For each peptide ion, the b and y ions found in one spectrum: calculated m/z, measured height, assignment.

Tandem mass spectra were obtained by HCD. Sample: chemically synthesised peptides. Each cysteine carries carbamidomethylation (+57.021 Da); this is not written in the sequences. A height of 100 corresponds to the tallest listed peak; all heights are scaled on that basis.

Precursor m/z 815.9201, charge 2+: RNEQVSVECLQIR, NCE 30
175.119 100 y1
400.194 74 b3
528.253 22 b4
627.321 24 b5
689.376 51 y5
813.421 19 b7
942.464 68 b8
1004.519 25 y8
1102.495 21 b9
1215.579 26 b10
1231.646 51 y10
1343.637 26 b11
1456.721 25 b12

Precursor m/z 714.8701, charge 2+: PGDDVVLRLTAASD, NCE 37
134.045 13 y1
155.081 26 b2
221.077 41 y2
270.108 64 b3
292.114 4 y3
385.135 100 b4
426.732 17 b8²⁺
483.274 7 b9²⁺
484.204 20 b5
533.798 9 b10²⁺
569.317 6 b11²⁺
577.283 1 y6
583.272 7 b6
604.835 2 b12²⁺
648.351 1 b13²⁺
696.356 2 b7
733.384 17 y7
846.468 32 y8
852.457 9 b8
945.536 49 y9
965.541 4 b9
1044.605 28 y10
1066.589 5 b10
1137.626 10 b11
1159.632 18 y11
1208.663 8 b12
1274.659 14 y12
1331.680 39 y13

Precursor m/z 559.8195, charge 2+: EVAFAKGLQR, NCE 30
175.119 77 y1
229.118 52 b2
300.155 43 b3
410.245 43 y7²⁺
445.764 100 y8²⁺
473.283 60 y4
495.298 15 y9²⁺
601.378 52 y5
672.415 65 y6
819.484 47 y7
890.521 62 y8

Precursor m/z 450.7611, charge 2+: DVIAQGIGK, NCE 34
147.113 79 y1
204.134 45 y2
215.103 60 b2
317.218 20 y3
328.187 10 b3
374.240 62 y4
502.298 33 y5
573.336 100 y6
686.420 100 y7